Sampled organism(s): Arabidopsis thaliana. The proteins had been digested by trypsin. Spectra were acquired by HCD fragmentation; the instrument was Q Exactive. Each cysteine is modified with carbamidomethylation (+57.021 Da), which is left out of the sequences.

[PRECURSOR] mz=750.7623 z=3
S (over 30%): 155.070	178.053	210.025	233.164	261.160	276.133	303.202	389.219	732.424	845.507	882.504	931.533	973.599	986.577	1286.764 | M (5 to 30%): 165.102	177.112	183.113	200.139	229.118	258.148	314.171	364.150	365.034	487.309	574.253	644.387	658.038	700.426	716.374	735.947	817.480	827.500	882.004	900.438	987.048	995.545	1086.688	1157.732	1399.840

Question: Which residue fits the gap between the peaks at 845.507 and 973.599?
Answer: The gap equals 128.092 and corresponds to lysine (K), which has a residue mass of 128.095.

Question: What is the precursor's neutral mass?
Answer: 2249.265 Da. Working: subtract the proton mass 1.00728 from the m/z, then multiply by 3.

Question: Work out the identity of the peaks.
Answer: 233.164 is a2+; 732.424 is y8+; 973.599 is y10+; 845.507 is y9+; 882.504 is y17++ M+1; 1286.764 is y13+; 931.533 is y18++; 389.219 is b3+; 261.160 is b2+; 276.133 is internal FQ; 303.202 is y3+; 882.004 is y17++; 817.480 is y16++; 1157.732 is y12+; 1086.688 is y11+; 314.171 is internal AIE; 987.048 is y19-NH3++; 735.947 is y15++; 700.426 is y14++; 229.118 is internal VE; 1399.840 is y14+; 364.150 is internal EYA; 827.500 is y9-H2O+; 487.309 is y10++

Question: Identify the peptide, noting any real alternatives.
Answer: LFQVEYAIEAIKLGSTAIGVK
Match confidence: very strong
Alternative assignments: nothing close

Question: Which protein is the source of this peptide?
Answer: Proteasome subunit alpha type-5-A (PAE1, O81149), residues 21 to 41; it is shared, with other genes numbering 3.

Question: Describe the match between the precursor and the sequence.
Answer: Theoretical m/z = 750.7630, thus error = -0.9 ppm.

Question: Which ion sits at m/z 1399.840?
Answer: That peak, m/z 1399.840, is y14+: the last 14 residues (IEAIKLGSTAIGVK), charge 1+.